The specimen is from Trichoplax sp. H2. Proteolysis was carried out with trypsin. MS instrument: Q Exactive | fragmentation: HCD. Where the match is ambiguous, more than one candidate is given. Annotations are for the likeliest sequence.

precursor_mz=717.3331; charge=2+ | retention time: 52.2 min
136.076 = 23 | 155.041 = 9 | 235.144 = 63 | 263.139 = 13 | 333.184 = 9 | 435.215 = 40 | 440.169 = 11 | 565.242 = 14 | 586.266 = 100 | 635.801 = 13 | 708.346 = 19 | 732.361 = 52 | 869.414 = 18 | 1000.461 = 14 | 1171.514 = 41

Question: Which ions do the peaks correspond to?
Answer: 333.184 (y3) | 732.361 (y7) | 869.414 (y8) | 435.215 (y8^2+) | 1000.461 (y9) | 1171.514 (y11) | 586.266 (y11^2+) | 635.801 (y12^2+) | 263.139 (b2) | 565.242 (b5) | 235.144 (a2) | 440.169 (int. GNMH) | 136.076 (imm Y)

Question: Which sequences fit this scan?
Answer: {"YVGNMHGNEVTGR": "near certain, 99%"}

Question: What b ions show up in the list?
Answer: b2 and b5.

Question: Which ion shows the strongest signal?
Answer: Identity of m/z 586.266: y11^2+ - the last 11 residues (GNMHGNEVTGR), charge 2+.

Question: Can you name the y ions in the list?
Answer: y3, y7, y8, y9, y11 and y12.

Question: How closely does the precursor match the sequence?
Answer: The error is -0.1 ppm, given a calculated m/z of 717.3331.